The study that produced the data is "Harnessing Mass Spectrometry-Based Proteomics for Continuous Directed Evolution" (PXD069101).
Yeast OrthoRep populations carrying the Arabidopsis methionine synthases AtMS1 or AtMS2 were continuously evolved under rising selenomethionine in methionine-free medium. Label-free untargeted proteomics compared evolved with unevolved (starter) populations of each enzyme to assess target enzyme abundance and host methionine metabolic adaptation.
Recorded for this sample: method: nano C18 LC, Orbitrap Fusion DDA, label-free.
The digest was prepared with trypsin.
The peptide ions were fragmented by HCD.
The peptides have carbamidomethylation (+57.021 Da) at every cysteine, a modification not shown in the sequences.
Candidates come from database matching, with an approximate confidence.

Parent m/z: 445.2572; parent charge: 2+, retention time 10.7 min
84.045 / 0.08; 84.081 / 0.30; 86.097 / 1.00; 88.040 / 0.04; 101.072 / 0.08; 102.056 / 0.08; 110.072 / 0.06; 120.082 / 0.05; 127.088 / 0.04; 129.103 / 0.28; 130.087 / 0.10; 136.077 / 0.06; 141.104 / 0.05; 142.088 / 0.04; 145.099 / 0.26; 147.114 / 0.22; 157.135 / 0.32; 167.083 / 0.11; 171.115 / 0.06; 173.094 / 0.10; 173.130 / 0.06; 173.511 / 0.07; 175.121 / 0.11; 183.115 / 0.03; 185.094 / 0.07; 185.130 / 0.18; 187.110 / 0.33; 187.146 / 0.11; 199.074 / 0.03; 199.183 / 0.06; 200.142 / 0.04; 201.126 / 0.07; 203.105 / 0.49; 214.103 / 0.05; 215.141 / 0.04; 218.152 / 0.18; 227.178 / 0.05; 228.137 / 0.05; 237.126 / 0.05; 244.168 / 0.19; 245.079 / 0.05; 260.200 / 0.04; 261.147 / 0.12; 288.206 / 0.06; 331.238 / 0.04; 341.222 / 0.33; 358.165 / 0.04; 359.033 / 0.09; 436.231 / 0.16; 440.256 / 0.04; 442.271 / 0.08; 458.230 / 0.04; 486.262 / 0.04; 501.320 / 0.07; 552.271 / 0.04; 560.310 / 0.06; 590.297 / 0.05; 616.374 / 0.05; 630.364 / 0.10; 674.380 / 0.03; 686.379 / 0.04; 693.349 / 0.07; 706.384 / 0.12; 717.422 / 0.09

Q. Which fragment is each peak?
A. y1+ +K 147.114, y2+ +L 260.200, y3+ +A 331.238, y6+ +GDL 616.374, y7+ +T 717.422, b2+ +TA 173.094, y1-H2O+ 129.103, y1-NH3+ 130.087, a2+ 145.099, imm. K-NH3 84.081, imm. L/I 86.097, imm. D 88.040

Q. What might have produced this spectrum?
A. TATGDLALK
Confidence in the match: high, 99%

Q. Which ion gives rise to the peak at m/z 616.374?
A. m/z 616.374 = y6+; the last 6 residues (GDLALK), charge 1+.